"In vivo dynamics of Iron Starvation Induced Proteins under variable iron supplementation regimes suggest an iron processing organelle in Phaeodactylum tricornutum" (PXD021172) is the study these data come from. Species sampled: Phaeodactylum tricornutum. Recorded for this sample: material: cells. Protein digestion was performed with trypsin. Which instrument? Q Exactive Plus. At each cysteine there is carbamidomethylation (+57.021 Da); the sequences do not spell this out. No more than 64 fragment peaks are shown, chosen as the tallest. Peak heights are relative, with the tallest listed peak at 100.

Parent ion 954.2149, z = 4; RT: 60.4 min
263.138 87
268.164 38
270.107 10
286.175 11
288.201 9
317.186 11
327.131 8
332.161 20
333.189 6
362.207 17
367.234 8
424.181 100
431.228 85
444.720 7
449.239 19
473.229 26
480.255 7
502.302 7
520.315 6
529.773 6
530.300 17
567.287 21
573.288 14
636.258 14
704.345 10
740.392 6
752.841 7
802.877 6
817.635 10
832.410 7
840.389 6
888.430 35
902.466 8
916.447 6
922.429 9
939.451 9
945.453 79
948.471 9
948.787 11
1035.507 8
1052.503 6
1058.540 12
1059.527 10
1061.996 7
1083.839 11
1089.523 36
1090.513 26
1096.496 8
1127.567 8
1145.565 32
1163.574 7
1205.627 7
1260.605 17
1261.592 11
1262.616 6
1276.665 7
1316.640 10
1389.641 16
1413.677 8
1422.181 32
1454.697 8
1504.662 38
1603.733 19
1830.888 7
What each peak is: 424.181 -> internal PGGPD, 263.138 -> b2, 431.228 -> b4-18, 945.453 -> y9, 268.164 -> internal IGP, 1504.662 -> y14, 1089.523 -> y31^3, 888.430 -> y8, 1145.565 -> y11, 1422.181 -> y26^2, 473.229 -> y9^2, 567.287 -> y5, 449.239 -> b4, 1603.733 -> y15, 530.300 -> b5-18, 362.207 -> b3, 1260.605 -> y12, 1389.641 -> y13, 573.288 -> y11^2, 1058.540 -> y10, 286.175 -> internal VSV, 270.107 -> internal GPD, 704.345 -> y6, 1413.677 -> y26-17^2, 1454.697 -> b28-18^2, 1127.567 -> y11-18, 327.131 -> internal GGPD, 480.255 -> y4, 752.841 -> y14^2, 444.720 -> y8^2, 1052.503 -> y19^2, 333.189 -> y3, 529.773 -> y10^2
Hits:
1. VYVSVPGGPDPDTGKIQSWNLVDEDSIGPSHSFTGR	confident, 99%
Modifications: none
Share of listed intensity explained: 75%
From protein: Cell surface protein (PTTT1_LOCUS20250, A0A8J9T4P2)
Stretches of unproven order: V1-Y2, P6-D10, P11-Q17, S18-L21, P29-S30, T34-R36